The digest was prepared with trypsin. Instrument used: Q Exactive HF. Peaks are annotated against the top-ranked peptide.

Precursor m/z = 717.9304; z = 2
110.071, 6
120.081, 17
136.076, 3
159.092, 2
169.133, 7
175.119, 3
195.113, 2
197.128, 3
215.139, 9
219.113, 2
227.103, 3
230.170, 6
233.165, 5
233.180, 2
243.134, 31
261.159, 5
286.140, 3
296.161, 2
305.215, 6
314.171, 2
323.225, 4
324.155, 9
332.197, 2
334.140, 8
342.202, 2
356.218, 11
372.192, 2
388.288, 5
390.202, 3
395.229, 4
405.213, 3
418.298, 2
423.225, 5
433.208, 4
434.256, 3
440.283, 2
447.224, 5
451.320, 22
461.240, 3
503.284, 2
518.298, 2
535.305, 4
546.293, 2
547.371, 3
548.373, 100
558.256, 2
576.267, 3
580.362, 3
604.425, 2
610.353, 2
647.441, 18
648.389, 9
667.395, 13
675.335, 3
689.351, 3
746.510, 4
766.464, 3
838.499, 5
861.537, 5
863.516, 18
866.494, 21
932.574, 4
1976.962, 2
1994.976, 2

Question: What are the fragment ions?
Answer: 120.08 (F immonium), 169.13 (internal VP-CO), 197.13 (internal VP), 215.14 (a2+), 219.11 (internal FA), 233.17 (internal LF-CO), 243.13 (b2+), 261.16 (internal LF), 286.14 (internal ADV), 305.22 (whole tag), 314.17 (internal DVV), 332.20 (internal LFA), 334.14 (internal FAD), 356.22 (b3+), 372.19 (internal ELF-H2O), 390.20 (internal ELF), 433.21 (internal FADV), 447.22 (internal LFAD), 451.32 (y1+), 461.24 (internal ELFA), 503.28 (b4+), 548.37 (y2+), 647.44 (y3+), 689.35 (b6+), 746.51 (y4+), 861.54 (y5+), 932.57 (y6+)

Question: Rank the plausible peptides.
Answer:
- IELFADVVPK(tmtpro): almost certain, 99%

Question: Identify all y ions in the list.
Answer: y1, y2, y3, y4, y5 and y6.

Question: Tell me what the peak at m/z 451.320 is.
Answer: For m/z 451.320, the assignment is y1+: the last residue (K), charge 1+.